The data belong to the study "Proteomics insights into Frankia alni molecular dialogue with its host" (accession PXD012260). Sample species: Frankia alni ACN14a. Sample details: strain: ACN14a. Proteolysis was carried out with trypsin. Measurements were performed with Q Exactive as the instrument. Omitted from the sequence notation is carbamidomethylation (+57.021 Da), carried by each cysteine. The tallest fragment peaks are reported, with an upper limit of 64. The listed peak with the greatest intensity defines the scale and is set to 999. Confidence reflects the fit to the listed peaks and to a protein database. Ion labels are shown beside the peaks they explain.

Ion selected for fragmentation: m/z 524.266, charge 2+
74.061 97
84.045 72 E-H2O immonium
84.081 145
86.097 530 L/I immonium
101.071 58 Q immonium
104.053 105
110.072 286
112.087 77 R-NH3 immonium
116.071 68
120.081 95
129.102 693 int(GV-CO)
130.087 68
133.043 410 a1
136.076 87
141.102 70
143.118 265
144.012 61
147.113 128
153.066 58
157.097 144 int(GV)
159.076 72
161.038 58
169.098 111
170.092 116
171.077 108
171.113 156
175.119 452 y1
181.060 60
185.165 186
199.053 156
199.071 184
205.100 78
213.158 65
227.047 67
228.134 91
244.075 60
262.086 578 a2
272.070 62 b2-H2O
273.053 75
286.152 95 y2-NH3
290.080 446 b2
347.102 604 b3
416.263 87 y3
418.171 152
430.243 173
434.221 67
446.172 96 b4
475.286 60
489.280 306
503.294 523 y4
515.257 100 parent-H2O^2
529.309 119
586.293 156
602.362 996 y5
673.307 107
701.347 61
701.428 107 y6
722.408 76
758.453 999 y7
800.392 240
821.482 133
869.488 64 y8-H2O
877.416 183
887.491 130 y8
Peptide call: CEGVVSLQR (99%)
Mods: only the fixed ones
Formula: C42H74N14O15S
Calculated mass: 1046.5179 Da
Cleavages seen: 7 of 8
Organism: Frankia alni
Precursor neutral mass: 1046.517 Da
Residues whose order the peaks leave open: L7-Q8